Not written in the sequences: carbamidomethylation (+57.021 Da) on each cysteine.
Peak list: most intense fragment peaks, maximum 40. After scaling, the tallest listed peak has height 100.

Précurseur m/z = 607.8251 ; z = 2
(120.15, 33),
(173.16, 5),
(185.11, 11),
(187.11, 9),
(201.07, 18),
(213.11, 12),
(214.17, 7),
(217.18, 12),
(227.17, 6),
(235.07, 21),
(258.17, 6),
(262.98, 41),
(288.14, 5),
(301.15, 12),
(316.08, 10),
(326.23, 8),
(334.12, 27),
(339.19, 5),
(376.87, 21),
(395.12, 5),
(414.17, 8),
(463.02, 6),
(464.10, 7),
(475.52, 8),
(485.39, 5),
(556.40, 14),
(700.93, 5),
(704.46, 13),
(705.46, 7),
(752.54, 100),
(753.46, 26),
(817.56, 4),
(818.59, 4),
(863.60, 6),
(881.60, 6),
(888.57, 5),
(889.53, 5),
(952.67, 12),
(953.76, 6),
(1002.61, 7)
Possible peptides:
1. FDAEPVAALGPK, probability 99%
Elemental formula: C56H87N13O17
Calculated mass: 1213.6343 Da
Intensity explained: 62%
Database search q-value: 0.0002
Order not shown by the fragments: F1-D2, P5-V6, G10-K12
Ion assignments: {"y2-NH3": 227.17, "a2": 235.07, "b2": 262.98, "y3": 301.15, "b3-H2O": 316.08, "b3": 334.12, "y8^2+": 376.87, "y4": 414.17, "b4": 463.02, "y5": 485.39, "y6": 556.40, "y8": 752.54, "y8 13C": 753.46, "y9-H2O": 863.60, "y9": 881.60, "y10": 952.67, "y10 13C": 953.76}

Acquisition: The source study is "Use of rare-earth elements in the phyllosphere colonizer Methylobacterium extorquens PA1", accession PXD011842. Derived from Methylorubrum extorquens PA1. For digestion, trypsin was used. The measurements used Orbitrap Fusion as the mass spectrometer and HCD for fragmentation. Fragments were measured at unit resolution, so match them within 0.5 m/z.